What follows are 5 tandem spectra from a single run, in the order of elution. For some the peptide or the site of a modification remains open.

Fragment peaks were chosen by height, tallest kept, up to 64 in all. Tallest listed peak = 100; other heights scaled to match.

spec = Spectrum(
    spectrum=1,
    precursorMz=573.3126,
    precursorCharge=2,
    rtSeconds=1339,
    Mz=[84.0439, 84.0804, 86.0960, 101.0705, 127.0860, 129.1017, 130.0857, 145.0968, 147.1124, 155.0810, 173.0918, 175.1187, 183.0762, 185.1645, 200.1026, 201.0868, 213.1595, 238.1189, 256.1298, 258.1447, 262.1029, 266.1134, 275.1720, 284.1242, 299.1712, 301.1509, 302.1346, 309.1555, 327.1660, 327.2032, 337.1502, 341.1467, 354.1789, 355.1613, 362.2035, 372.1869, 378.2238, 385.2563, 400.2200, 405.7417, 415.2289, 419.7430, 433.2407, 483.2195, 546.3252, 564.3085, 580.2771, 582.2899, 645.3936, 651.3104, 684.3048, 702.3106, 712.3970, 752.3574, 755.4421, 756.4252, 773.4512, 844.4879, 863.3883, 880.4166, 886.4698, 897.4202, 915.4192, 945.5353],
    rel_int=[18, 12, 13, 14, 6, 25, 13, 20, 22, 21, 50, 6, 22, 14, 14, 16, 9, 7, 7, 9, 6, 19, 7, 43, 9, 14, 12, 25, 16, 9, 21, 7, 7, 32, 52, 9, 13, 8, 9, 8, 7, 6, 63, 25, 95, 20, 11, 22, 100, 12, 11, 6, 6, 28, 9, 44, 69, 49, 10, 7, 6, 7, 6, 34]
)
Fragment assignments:
- 147.1124: y1
- 275.1720: y2
- 362.2035: y3
- 433.2407: y4
- 546.3252: y5
- 645.3936: y6
- 773.4512: y7
- 844.4879: y8
- 945.5353: y9
- 201.0868: b2
- 302.1346: b3
- 129.1017: y1-H2O
- 130.0857: y1-NH3
- 258.1447: y2-NH3
- 415.2289: y4-H2O
- 755.4421: y7-H2O
- 756.4252: y7-NH3
- 378.2238: y7-H2O++
- 183.0762: b2-H2O
- 284.1242: b3-H2O
- 355.1613: b4-H2O
- 483.2195: b5-H2O
- 582.2899: b6-H2O
- 173.0918: a2
- 564.3085: precursor-H2O++
- 185.1645: internal-VL-CO
- 200.1026: internal-AQ
- 213.1595: internal-VL
- 299.1712: internal-AQV
- 301.1509: internal-TAQ
- 372.1869: internal-ATAQ
- 400.2200: internal-TAQV
- 84.0439: imm Q-NH3
- 84.0804: imm K-NH3
- 86.0960: imm L/I
- 101.0705: imm Q
Interpretation: Q[Deamidated]ATAQVLASQK
Probability correct: 98%

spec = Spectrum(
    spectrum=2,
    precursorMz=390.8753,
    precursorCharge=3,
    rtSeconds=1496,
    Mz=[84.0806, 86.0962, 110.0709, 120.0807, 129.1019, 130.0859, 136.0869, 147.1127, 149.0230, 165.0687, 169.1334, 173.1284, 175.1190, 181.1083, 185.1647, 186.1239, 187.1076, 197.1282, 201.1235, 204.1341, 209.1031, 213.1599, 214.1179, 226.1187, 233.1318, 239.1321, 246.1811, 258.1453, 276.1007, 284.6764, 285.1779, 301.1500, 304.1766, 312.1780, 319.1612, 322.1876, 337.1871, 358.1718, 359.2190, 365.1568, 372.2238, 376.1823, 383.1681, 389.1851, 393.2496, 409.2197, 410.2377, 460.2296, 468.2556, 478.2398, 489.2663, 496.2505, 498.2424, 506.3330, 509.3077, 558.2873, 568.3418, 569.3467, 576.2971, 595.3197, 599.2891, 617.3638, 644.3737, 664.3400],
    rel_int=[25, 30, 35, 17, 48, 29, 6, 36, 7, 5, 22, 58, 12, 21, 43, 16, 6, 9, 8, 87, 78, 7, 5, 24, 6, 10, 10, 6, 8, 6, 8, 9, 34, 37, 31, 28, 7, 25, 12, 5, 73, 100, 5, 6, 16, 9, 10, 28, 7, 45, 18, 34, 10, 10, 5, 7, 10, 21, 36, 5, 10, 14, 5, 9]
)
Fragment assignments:
- 147.1127: y1
- 204.1341: y2
- 319.1612: y3
- 376.1823: y4
- 489.2663: y5
- 576.2971: y6
- 209.1031: b2
- 322.1876: b3
- 409.2197: b4
- 496.2505: b5
- 595.3197: b6
- 129.1019: y1-H2O
- 130.0859: y1-NH3
- 186.1239: y2-H2O
- 187.1076: y2-NH3
- 301.1500: y3-H2O
- 358.1718: y4-H2O
- 558.2873: y6-H2O
- 304.1766: b3-H2O
- 478.2398: b5-H2O
- 664.3400: b7-H2O
- 181.1083: a2
- 468.2556: a5
- 173.1284: internal-LS-CO
- 201.1235: internal-LS
- 258.1453: internal-SIG
- 84.0806: imm K-NH3
- 86.0962: imm L/I
- 110.0709: imm H
Interpretation: HALSSVSIGN[Deamidated]GK
Probability correct: 99%

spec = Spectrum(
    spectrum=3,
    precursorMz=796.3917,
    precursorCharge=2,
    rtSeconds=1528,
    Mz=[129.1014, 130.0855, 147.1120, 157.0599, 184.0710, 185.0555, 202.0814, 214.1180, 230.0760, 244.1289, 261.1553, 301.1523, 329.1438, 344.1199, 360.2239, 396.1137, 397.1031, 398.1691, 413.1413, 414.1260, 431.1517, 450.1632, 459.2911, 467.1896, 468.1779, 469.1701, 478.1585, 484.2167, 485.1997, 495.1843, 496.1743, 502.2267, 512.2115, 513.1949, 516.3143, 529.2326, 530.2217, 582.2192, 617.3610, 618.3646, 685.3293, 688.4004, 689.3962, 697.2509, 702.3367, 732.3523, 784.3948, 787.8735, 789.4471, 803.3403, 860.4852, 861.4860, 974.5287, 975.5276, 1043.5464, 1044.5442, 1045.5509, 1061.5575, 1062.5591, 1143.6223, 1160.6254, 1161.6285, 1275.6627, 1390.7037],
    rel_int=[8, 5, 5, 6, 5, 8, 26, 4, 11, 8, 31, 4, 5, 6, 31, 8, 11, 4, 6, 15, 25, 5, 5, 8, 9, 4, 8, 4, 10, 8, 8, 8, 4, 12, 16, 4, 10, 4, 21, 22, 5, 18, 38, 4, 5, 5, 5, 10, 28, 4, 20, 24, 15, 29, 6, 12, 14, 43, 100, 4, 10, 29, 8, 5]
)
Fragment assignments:
- 147.1120: y1
- 1061.5575: y9
- 1160.6254: y10
- 431.1517: b3
- 530.2217: b4
- 129.1014: y1-H2O
- 130.0855: y1-NH3
- 1043.5464: y9-H2O
- 1044.5442: y9-NH3
- 413.1413: b3-H2O
- 512.2115: b4-H2O
- 685.3293: b11-H2O++
- 502.2267: a4
- 1045.5509: y9-NH3 isotope
- 1062.5591: y9 isotope
- 1161.6285: y10 isotope
Interpretation: DWEVLRAQQTC[Carbamidomethyl]GK at M+1
Probability correct: 50%

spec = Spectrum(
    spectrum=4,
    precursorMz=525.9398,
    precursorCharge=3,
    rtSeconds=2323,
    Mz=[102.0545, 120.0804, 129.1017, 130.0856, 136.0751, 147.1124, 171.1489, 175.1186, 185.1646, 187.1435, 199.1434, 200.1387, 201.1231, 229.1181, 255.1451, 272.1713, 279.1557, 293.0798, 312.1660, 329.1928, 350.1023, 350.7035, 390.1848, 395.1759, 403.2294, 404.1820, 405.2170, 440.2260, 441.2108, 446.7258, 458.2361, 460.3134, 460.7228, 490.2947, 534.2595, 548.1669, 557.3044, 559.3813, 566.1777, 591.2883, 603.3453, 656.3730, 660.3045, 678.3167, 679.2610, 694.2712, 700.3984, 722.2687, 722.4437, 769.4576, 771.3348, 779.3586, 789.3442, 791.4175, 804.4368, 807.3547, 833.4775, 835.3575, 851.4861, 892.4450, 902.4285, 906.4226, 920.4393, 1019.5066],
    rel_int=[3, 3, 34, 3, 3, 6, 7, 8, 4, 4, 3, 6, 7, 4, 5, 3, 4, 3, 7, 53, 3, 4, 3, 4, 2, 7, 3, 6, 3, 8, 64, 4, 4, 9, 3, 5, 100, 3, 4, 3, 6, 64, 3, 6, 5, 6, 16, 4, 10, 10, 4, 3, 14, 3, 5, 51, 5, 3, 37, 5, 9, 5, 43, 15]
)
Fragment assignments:
- 175.1186: y1
- 272.1713: y2
- 329.1928: y3
- 458.2361: y4
- 557.3044: y5
- 279.1557: y5++
- 656.3730: y6
- 769.4576: y7
- 405.2170: b3
- 534.2595: b4
- 678.3167: b6
- 807.3547: b7
- 404.1820: b7++
- 920.4393: b8
- 460.7228: b8++
- 1019.5066: b9
- 255.1451: y2-NH3
- 312.1660: y3-NH3
- 440.2260: y4-H2O
- 441.2108: y4-NH3
- 660.3045: b6-H2O
- 789.3442: b7-H2O
- 395.1759: b7-H2O++
- 902.4285: b8-H2O
- 779.3586: a7
- 892.4450: a8
- 171.1489: internal-VV-CO
- 199.1434: internal-VV
- 201.1231: internal-VE-CO
- 229.1181: internal-VE
- 293.0798: internal-M[Dioxidation]E
- 350.1023: internal-M[Dioxidation]EG
- 102.0545: imm E
Interpretation: LKM[Dioxidation]EGSEIVVEGPR
Probability correct: 90%

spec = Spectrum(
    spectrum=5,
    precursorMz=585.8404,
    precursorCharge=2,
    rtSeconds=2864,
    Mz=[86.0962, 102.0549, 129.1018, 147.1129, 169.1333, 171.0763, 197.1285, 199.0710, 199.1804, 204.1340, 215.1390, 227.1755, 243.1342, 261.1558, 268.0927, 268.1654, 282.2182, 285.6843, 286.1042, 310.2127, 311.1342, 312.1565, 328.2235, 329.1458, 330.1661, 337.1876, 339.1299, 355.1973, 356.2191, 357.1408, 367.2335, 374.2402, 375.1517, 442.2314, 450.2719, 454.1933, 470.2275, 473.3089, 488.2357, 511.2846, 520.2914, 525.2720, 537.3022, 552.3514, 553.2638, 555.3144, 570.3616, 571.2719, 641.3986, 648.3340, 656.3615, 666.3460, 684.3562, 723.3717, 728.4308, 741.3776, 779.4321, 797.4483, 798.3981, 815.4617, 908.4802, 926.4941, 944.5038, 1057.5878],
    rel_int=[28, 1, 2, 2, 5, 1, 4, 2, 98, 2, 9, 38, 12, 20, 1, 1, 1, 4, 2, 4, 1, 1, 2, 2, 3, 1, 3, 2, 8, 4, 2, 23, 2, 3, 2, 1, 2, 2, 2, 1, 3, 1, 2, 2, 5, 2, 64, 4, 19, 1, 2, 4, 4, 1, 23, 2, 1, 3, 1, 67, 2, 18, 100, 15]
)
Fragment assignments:
- 147.1129: y1
- 204.1340: y2
- 261.1558: y3
- 374.2402: y4
- 473.3089: y5
- 570.3616: y6
- 285.6843: y6++
- 641.3986: y7
- 728.4308: y8
- 815.4617: y9
- 944.5038: y10
- 1057.5878: y11
- 227.1755: b2
- 356.2191: b3
- 797.4483: b8
- 129.1018: y1-H2O
- 926.4941: y10-H2O
- 520.2914: y11-H2O++
- 779.4321: b8-H2O
- 199.1804: a2
- 328.2235: a3
- 169.1333: internal-PV-CO
- 197.1285: internal-PV
- 215.1390: internal-LE-CO
- 243.1342: internal-LE
- 268.1654: internal-APV
- 310.2127: internal-PVI
- 312.1565: internal-LES-H2O
- 330.1661: internal-LES
- 355.1973: internal-SAPV
- 367.2335: internal-PVIG
- 375.1517: internal-ESSA
- 86.0962: imm L/I
- 102.0549: imm E
Interpretation: ILESSAPVIGGK
Probability correct: 99%

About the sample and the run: Species of origin: Lathyrus oleraceus. Sample conditions: material: chloroplast membrane fraction; extract: sucrose gradient membrane fraction, in-gel tryptic digest. For digestion, trypsin was used. The mass spectrometer was Orbitrap Eclipse.